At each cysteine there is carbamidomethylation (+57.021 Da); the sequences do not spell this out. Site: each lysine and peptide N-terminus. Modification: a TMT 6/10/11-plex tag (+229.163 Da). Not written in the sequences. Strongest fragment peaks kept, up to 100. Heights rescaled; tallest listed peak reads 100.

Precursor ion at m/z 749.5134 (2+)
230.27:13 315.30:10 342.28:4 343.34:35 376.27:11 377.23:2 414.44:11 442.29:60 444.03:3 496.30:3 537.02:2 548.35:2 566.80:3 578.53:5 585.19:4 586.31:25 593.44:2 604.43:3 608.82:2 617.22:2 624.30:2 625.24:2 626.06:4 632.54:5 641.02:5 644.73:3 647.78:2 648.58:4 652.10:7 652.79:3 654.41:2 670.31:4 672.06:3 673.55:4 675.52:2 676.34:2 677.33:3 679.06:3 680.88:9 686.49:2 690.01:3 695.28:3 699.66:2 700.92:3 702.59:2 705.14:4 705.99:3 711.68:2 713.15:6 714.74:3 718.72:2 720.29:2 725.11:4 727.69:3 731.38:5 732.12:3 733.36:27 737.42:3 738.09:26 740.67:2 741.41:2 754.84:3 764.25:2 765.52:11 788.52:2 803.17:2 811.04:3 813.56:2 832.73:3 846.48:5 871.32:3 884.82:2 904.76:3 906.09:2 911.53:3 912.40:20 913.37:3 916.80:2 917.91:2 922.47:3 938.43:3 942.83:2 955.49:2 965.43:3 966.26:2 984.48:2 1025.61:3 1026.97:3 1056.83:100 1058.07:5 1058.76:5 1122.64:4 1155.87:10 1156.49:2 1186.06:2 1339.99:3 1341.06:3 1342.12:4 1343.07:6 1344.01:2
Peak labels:
| m/z | ion |
|---|---|
| 376.27 | y1 +K |
| 586.31 | y3 +PL |
| 733.36 | y4 +F |
| 846.48 | y5 +I |
| 1056.83 | y7 +PI |
| 1155.87 | y8 +V |
| 343.34 | b1 +L |
| 442.29 | b2 +V |
| 765.52 | b5 +PII |
| 912.40 | b6 +F |
| 1122.64 | b8 +PL |
| 315.30 | a1 |
| 414.44 | a2 |
| 377.23 | y1 13C |
| 913.37 | b6 13C |
Interpretation: LVPIIFPLK
Conf.: 98%
Other possibilities: none found
Mods: only the fixed ones | Chemical formula: C70[13C]8H130N12[15N]2O14 | Monoisotopic mass: 1497.0100 Da | Precursor error: +1.5 ppm | Share of listed intensity explained: 53% | Protein: Ubiquitin-like domain-containing protein (PAPYR_2161, A0ABQ8UXT8) | Protein's organism: Paratrimastix pyriformis | Measured neutral mass: 1497.012 Da | Order not shown by the fragments: P3-I4, P7-L8

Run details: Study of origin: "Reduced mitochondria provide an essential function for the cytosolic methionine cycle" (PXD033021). The sample derives from Paratrimastix pyriformis. Sample conditions: material: cells; tmt channels: differential centrifugation subcellular fractions (LOPIT). The enzyme used for digestion was trypsin. Acquisition details: instrument Orbitrap Fusion, fragmentation CID. Expect fragment mass errors of up to 0.5 m/z.